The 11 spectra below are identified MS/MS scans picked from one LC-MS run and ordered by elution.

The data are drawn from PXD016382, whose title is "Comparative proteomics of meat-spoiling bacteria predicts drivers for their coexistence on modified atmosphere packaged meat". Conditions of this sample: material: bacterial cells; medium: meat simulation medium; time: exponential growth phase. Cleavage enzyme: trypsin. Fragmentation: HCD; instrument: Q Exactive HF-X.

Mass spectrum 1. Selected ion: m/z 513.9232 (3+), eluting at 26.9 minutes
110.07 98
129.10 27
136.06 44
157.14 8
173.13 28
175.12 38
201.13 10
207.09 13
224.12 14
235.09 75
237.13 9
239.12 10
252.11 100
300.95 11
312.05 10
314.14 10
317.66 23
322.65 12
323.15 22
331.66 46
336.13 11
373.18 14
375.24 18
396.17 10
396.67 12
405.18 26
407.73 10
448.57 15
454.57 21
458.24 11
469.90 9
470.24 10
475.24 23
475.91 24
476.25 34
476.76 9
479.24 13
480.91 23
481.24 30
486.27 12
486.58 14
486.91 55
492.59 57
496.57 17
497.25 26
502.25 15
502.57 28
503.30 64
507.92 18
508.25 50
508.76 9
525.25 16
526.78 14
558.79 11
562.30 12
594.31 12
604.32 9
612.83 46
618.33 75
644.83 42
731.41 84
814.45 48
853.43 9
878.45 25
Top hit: NHTATHM(+15.99)LDQSLR (high)
Error: +14.1 ppm | Measured neutral mass: 1538.748 Da
Peak assignments:
  110.07 imm H
  173.13 internal SL-CO
  175.12 y1
  201.13 internal SL
  224.12 a2
  235.09 b2-NH3
  239.12 internal HT
  252.11 b2
  322.65 b6-H2O++
  323.15 b6-NH3++
  331.66 b6++
  336.13 b3-NH3
  375.24 y3
  396.17 b7-H2O++
  396.67 b7-NH3++
  405.18 b7++
  475.91 y12+++
  486.27 y4-NH3
  492.59 precursor-CH4SO+++
  497.25 a5
  503.30 y4
  507.92 precursor-H2O+++
  525.25 b5
  526.78 y9-CH4SO++
  558.79 y9++
  562.30 y10-CH4SO++
  594.31 y10++
  612.83 y11-CH4SO++
  618.33 y5
  644.83 y11++
  731.41 y6
  814.45 y7-CH4SO
  878.45 y7

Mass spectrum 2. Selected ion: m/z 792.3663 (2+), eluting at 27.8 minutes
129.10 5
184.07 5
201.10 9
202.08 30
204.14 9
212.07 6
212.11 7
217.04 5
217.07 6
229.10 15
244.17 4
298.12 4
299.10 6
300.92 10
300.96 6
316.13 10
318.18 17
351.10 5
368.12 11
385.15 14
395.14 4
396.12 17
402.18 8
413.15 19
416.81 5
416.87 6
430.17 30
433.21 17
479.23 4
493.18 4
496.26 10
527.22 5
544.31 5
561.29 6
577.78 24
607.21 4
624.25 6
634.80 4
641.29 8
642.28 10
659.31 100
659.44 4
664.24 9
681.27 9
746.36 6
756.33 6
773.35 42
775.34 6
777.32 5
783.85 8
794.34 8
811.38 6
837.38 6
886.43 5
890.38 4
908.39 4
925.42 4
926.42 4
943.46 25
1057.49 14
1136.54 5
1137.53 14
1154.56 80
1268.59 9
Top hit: SNNNPNGLNPEDNGK (high)
Error: +13.2 ppm | Measured neutral mass: 1582.718 Da
Peak assignments:
  129.10 y1-H2O
  184.07 b2-H2O
  201.10 internal NN-CO
  202.08 b2
  204.14 y2
  212.11 internal NP
  229.10 internal NN
  298.12 b3-H2O
  299.10 b3-NH3
  316.13 b3
  318.18 y3
  402.18 a4
  413.15 b4-NH3
  430.17 b4
  433.21 y4
  496.26 internal PNGLN
  527.22 b5
  577.78 y11++
  624.25 b6-NH3
  634.80 y12++
  641.29 y6-H2O
  642.28 y6-NH3
  659.31 y6
  681.27 b7-NH3
  756.33 y7-NH3
  773.35 y7
  783.85 precursor-NH3++
  794.34 b8-NH3
  811.38 b8
  886.43 y8
  908.39 b9-NH3
  925.42 b9
  926.42 y9-NH3
  943.46 y9
  1057.49 y10
  1136.54 y11-H2O
  1137.53 y11-NH3
  1154.56 y11
  1268.59 y12

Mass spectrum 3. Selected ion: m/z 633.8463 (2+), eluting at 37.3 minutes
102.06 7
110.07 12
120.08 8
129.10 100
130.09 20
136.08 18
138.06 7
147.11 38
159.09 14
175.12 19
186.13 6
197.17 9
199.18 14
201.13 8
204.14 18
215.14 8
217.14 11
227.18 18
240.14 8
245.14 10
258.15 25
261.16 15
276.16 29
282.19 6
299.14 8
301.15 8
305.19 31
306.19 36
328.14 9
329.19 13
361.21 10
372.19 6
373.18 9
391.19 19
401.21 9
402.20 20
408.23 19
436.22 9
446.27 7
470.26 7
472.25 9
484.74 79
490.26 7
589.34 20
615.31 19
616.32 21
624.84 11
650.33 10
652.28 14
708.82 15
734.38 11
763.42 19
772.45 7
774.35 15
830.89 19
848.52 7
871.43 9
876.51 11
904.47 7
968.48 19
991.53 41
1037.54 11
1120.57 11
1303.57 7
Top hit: RTTYAGLIDEK (high)
Error: +13.0 ppm | Measured neutral mass: 1265.678 Da
Peak assignments:
  102.06 imm E
  129.10 y1-H2O
  130.09 y1-NH3
  136.08 imm Y
  147.11 y1
  258.15 y2-H2O
  276.16 y2
  391.19 y3
  624.84 precursor-H2O++
  650.33 b6
  763.42 b7
  876.51 b8
  991.53 b9
  1120.57 b10

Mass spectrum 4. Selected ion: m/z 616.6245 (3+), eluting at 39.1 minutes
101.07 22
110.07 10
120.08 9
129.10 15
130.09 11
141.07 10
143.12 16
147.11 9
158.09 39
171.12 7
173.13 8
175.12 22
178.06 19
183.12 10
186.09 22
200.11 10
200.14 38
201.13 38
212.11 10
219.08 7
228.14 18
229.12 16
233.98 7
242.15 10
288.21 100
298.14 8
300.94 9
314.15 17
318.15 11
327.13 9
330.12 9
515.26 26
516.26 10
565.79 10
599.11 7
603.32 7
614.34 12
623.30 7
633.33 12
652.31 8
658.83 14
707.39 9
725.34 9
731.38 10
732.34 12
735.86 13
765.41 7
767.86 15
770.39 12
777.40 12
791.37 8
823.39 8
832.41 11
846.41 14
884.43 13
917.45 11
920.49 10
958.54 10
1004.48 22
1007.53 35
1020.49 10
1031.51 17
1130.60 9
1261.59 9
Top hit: NAQAM(+15.99)ADVFNHTEDIR (high)
Error: +13.4 ppm | Measured neutral mass: 1846.852 Da
Peak assignments:
  101.07 imm Q
  110.07 imm H
  120.08 imm F
  158.09 a2
  175.12 y1
  186.09 b2
  288.21 y2
  314.15 b3
  516.26 y8++
  565.79 y9++
  623.30 y10++
  633.33 y5
  658.83 y11++
  732.34 y12++
  735.86 y13-CH4SO++
  767.86 y13++
  770.39 y6
  823.39 y14-NH3++
  884.43 y7
  1031.51 y8

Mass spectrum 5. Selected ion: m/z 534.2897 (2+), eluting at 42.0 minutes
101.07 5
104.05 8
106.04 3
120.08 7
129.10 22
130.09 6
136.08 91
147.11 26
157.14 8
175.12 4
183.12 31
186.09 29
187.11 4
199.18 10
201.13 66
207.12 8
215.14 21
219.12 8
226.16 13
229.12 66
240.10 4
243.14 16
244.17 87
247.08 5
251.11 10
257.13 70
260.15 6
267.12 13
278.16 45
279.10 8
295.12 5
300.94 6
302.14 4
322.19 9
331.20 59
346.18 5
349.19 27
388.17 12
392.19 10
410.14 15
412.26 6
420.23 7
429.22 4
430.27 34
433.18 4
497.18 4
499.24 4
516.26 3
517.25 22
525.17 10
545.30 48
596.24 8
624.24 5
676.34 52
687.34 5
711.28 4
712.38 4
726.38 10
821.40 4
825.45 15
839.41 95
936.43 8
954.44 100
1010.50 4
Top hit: LEVSESYLK (fairly high)
Error: +9.6 ppm | Measured neutral mass: 1066.565 Da
Peak assignments:
  130.09 y1-NH3
  136.08 imm Y
  147.11 y1
  215.14 a2
  243.14 b2
  726.38 y6
  825.45 y7

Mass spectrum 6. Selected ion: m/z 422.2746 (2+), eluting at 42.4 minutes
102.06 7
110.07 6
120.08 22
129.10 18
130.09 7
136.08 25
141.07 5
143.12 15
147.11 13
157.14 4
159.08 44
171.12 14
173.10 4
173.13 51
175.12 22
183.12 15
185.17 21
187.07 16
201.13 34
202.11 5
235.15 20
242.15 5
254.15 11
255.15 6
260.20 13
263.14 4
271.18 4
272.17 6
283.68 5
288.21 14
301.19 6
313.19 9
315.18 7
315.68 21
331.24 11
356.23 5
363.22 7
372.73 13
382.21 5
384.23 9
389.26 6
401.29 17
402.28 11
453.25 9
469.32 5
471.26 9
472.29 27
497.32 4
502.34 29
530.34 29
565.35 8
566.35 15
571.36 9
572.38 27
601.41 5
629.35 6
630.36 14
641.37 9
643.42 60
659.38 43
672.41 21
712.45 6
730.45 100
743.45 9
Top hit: ISAGLAALK (high)
Error: +14.3 ppm | Measured neutral mass: 842.535 Da
Peak assignments:
  129.10 y1-H2O
  130.09 y1-NH3
  147.11 y1
  173.13 a2
  183.12 b2-H2O
  201.13 b2
  242.15 internal AGL
  254.15 b3-H2O
  260.20 y2
  313.19 internal AGLA
  331.24 y3
  402.28 y4
  572.38 y6
  643.42 y7
  712.45 y8-H2O
  730.45 y8

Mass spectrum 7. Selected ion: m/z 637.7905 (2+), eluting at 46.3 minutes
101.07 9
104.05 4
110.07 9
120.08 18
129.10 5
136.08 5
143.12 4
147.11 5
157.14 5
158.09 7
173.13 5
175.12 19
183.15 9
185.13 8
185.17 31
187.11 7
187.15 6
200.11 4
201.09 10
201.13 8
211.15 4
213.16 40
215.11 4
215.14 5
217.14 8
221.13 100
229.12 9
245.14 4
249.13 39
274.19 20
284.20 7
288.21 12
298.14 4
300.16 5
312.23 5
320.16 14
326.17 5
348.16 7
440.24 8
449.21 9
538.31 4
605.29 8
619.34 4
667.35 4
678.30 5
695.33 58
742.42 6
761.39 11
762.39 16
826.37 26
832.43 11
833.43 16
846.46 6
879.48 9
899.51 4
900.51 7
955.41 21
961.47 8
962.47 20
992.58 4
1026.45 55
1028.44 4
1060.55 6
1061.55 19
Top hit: TFAEMPMYER (high)
Error: +15.1 ppm | Measured neutral mass: 1273.566 Da
Peak assignments:
  104.05 imm M
  120.08 imm F
  136.08 imm Y
  158.09 y1-NH3
  175.12 y1
  201.09 internal AE
  221.13 a2
  249.13 b2
  320.16 b3
  348.16 y5++
  449.21 b4
  678.30 y5-NH3
  695.33 y5
  826.37 y6
  955.41 y7
  1026.45 y8
Likely co-fragmented peptide: VLVEAGVSEDVR [z=2] - b2 213.16, y2 274.19, b3 312.23, y5 605.29, y7 761.39, y8 832.43, y9 961.47

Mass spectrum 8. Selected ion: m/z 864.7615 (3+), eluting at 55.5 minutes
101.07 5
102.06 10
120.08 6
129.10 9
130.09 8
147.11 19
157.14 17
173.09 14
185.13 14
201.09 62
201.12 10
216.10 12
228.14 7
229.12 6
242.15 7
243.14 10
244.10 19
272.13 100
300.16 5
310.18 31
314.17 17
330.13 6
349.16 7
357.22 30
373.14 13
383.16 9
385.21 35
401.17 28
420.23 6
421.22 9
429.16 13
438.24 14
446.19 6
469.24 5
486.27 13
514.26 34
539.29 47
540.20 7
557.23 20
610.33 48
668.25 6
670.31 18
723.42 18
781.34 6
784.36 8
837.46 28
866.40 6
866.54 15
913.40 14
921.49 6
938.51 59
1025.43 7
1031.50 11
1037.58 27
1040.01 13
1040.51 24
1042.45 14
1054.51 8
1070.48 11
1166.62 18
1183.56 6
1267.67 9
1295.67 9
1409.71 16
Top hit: AEAIEPSEDQINEEVTNLATQYK (high)
Error: +15.0 ppm | Measured neutral mass: 2591.263 Da
Peak assignments:
  101.07 imm Q
  102.06 imm E
  129.10 y1-H2O
  130.09 y1-NH3
  147.11 y1
  157.14 internal AI-CO
  173.09 a2
  185.13 internal AI
  201.09 b2
  216.10 internal TN
  228.14 internal IN
  229.12 internal EV
  242.15 internal QI
  243.14 internal IE
  244.10 internal DQ
  272.13 b3
  310.18 y2
  314.17 internal EAI
  357.22 a4
  373.14 internal EDQ
  385.21 b4
  420.23 y3-H2O
  421.22 y3-NH3
  438.24 y3
  486.27 a5
  514.26 b5
  539.29 y4
  557.23 internal PSEDQ
  610.33 y5
  670.31 internal PSEDQI
  723.42 y6
  837.46 y7
  921.49 y8-NH3
  938.51 y8
  1031.50 y18-NH3++
  1037.58 y9
  1040.01 y18++
  1040.51 y18++ iso1
  1070.48 b10
  1166.62 y10
  1183.56 b11
  1295.67 y11
  1409.71 y12

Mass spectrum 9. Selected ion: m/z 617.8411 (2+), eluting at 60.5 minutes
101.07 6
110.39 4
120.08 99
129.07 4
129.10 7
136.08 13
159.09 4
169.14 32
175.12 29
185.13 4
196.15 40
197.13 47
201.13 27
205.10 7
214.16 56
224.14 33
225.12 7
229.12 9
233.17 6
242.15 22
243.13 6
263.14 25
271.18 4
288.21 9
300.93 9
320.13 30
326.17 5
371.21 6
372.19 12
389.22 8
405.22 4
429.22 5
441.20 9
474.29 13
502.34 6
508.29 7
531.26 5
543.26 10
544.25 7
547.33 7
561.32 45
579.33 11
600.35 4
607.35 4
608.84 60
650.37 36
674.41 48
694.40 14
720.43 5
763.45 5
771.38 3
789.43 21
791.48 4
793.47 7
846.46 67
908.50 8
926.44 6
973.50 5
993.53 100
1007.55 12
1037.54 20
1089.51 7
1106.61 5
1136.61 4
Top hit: QLFGDISWLR (high)
Error: +13.8 ppm | Measured neutral mass: 1233.668 Da
Peak assignments:
  101.07 a1
  120.08 imm F
  159.09 imm W
  175.12 y1
  201.13 internal IS
  214.16 a2
  224.14 b2-H2O
  225.12 b2-NH3
  229.12 internal DI
  242.15 b2
  271.18 y2-NH3
  288.21 y2
  320.13 internal FGD
  371.21 b3-H2O
  372.19 b3-NH3
  389.22 b3
  429.22 b4-NH3
  474.29 y3
  543.26 b5-H2O
  544.25 b5-NH3
  561.32 y4
  608.84 precursor-H2O++
  674.41 y5
  789.43 y6
  846.46 y7
  993.53 y8
  1106.61 y9
Likely co-fragmented peptide: FGLDHEINYIAASFVR [z=3] - b2 205.10, y4 508.29, y5 579.33, y6 650.37, y7 763.45, b8 926.44, b9 1089.51

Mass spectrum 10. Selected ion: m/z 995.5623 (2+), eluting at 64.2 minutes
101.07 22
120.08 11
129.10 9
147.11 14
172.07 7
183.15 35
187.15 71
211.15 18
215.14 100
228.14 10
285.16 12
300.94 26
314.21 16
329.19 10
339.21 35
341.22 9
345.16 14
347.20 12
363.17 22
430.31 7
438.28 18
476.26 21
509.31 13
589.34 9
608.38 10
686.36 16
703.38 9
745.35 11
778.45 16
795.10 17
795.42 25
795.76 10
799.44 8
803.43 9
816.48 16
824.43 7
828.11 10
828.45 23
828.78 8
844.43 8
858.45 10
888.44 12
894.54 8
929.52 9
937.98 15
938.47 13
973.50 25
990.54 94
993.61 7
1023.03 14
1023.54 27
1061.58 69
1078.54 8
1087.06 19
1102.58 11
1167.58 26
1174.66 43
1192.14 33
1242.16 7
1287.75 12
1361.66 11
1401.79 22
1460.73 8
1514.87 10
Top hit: FSQLLNLLAPDGQYALVK (fairly high)
Error: +8.3 ppm | Measured neutral mass: 1989.110 Da
Peak assignments:
  101.07 imm Q
  120.08 imm F
  129.10 y1-H2O
  147.11 y1
  329.19 internal SQL
  341.22 internal LLN
  345.16 b3-H2O
  363.17 b3
  430.31 y4
  476.26 b4
  589.34 b5
  686.36 b6-NH3
  703.38 b6
  778.45 y7
  799.44 b7-NH3
  990.54 y9
  1061.58 y10
  1174.66 y11
  1287.75 y12
  1401.79 y13
  1514.87 y14

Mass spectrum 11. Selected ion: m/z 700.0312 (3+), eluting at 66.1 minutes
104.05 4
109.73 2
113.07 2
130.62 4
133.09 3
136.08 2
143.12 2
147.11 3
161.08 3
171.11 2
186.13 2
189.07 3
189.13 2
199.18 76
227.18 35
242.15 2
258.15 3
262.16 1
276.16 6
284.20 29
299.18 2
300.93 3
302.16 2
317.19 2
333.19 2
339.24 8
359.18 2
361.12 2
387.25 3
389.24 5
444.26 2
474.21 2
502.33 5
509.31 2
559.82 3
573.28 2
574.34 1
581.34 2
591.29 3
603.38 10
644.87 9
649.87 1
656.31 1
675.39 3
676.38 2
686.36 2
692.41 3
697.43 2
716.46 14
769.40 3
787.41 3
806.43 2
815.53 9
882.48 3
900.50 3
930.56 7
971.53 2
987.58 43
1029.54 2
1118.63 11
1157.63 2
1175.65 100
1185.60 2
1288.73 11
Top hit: STAALLGTDAYDLMTQIASR (fairly high)
Error: +14.5 ppm | Measured neutral mass: 2097.072 Da
Peak assignments:
  104.05 imm M
  136.08 imm Y
  262.16 y2
  333.19 y3
  574.34 y5
  675.39 y6
  806.43 y7